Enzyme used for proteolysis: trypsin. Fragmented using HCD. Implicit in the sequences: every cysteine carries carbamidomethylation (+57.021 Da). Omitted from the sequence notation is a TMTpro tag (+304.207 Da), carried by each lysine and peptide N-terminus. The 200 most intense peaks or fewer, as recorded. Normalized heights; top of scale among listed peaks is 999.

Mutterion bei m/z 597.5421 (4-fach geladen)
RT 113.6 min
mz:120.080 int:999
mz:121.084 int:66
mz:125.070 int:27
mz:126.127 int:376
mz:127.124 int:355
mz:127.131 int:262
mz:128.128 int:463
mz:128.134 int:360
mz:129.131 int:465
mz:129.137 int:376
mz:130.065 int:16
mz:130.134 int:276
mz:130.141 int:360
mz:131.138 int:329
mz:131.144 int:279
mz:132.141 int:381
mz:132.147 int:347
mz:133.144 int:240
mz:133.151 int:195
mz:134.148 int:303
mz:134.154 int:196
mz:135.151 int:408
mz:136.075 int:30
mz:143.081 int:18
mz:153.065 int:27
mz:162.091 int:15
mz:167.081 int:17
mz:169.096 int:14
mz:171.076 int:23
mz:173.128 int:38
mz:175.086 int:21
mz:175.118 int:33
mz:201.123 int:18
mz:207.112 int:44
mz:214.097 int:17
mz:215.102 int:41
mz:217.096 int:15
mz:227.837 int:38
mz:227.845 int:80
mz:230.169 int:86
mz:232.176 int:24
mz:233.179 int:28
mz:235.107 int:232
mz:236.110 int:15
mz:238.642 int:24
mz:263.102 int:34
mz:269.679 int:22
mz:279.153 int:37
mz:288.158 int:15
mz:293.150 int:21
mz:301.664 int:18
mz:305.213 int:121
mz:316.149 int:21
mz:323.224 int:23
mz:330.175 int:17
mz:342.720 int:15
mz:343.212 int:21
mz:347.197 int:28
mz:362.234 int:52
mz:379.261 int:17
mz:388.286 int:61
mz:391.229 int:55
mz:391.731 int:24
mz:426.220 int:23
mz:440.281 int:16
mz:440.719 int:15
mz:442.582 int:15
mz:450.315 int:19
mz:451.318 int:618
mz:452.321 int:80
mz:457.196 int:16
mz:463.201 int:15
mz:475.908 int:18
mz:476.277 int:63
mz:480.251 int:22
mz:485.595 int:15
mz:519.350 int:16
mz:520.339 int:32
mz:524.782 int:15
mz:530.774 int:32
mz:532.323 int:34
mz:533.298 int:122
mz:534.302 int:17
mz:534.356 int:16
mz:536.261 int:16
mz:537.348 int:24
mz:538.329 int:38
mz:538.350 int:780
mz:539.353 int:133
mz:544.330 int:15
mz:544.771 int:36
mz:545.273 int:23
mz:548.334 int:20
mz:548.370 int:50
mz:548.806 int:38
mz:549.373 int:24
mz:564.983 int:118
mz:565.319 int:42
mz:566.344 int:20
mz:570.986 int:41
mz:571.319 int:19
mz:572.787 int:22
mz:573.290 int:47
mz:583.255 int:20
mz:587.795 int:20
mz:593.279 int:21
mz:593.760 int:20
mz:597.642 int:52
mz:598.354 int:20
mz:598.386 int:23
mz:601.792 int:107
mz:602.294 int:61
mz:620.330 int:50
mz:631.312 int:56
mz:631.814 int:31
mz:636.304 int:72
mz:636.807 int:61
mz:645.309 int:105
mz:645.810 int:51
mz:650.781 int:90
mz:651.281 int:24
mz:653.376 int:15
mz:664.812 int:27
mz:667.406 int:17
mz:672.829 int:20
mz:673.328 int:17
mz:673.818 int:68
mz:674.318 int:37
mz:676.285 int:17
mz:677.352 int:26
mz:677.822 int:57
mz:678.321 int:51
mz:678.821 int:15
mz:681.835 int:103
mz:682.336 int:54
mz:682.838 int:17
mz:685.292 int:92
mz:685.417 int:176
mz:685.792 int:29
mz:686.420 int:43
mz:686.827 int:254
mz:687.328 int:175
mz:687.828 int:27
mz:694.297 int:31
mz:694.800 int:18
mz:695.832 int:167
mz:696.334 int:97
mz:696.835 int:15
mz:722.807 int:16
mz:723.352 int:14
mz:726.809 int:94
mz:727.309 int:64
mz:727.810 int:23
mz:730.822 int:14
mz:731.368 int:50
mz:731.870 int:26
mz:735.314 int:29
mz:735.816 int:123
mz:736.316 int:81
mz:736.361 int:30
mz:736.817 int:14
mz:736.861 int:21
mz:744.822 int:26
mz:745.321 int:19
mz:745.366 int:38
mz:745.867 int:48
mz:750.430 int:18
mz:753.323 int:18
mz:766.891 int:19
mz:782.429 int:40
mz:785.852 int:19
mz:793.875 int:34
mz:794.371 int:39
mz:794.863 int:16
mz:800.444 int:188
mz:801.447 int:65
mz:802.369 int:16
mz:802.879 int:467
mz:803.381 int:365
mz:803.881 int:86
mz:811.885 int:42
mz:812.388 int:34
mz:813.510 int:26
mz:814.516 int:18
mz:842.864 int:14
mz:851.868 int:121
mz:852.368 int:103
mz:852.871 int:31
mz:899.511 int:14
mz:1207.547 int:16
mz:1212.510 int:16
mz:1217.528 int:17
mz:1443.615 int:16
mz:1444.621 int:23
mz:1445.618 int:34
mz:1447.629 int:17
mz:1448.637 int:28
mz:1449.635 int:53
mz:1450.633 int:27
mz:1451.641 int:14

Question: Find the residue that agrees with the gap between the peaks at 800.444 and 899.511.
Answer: The distance between the peaks is 99.067, which fits the residue mass of valine (V), 99.068.

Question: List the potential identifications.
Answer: GNGSGGS(+79.97)RENSTVDFSK 0.98

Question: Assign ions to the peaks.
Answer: imm F at 120.080, imm F 13C at 121.084, reporter ion at 126.127, reporter ion at 127.124, reporter ion at 127.131, reporter ion at 128.128, reporter ion at 128.134, reporter ion at 129.131, reporter ion at 129.137, reporter ion at 130.134, reporter ion at 130.141, reporter ion at 131.138, reporter ion at 131.144, reporter ion at 132.141, reporter ion at 132.147, reporter ion at 133.144, reporter ion at 133.151, reporter ion at 134.148, reporter ion at 134.154, reporter ion at 135.151, int(TV-CO) at 173.128, int(TV) at 201.123, int(FS-CO) at 207.112, int(VD) at 215.102, int(FS-H2O) at 217.096, int(FS) at 235.107, int(FS) 13C at 236.110, int(DF) at 263.102, y(2)^2 at 269.679, tag ion at 305.213, int(TVD) at 316.149, y(3)^2 at 343.212, b(1) at 362.234, y(1) at 451.318, y(1) 13C at 452.321, b(2) at 476.277, b(8)-H3PO4^2 at 480.251, y(2)-H2O at 520.339, b(3) at 533.298, b(3) 13C at 534.302, y(2) at 538.350, y(2) 13C at 539.353, b(9)-H3PO4^2 at 544.771, b(9)-H3PO4^2 13C at 545.273, precursor-NH3^4 at 593.279, b(9)^2 at 593.760, b(10)-H3PO4^2 at 601.792, b(10)-H3PO4^2 13C at 602.294, b(4) at 620.330, b(11)-H3PO4^2 at 645.309, b(11)-H3PO4^2 13C at 645.810, b(10)^2 at 650.781, b(10)^2 13C at 651.281, y(3)-H2O at 667.406, b(5) at 677.352, b(11)-H2O^2 at 685.292, y(3) at 685.417, b(11)-H2O^2 13C at 685.792, y(3) 13C at 686.420, b(11)^2 at 694.297, b(11)^2 13C at 694.800, b(12)-H3PO4^2 at 695.832, b(12)-H3PO4^2 13C at 696.334, b(12)-H3PO4^2 13C2 at 696.835, b(12)-H2O^2 at 735.816, b(12)-H2O^2 13C at 736.316, b(12)-H2O^2 13C2 at 736.817, b(12)^2 at 744.822, b(12)^2 13C at 745.321, b(13)-H3PO4^2 at 745.366, b(13)-H3PO4^2 13C at 745.867, y(4)-H2O at 782.429, y(4) at 800.444, y(4) 13C at 801.447, b(14)-H3PO4^2 at 802.879, b(14)-H3PO4^2 13C at 803.381, b(14)-H3PO4^2 13C2 at 803.881, b(14)-H2O^2 at 842.864, b(14)^2 at 851.868, b(14)^2 13C at 852.368, b(14)^2 13C2 at 852.871, y(5) at 899.511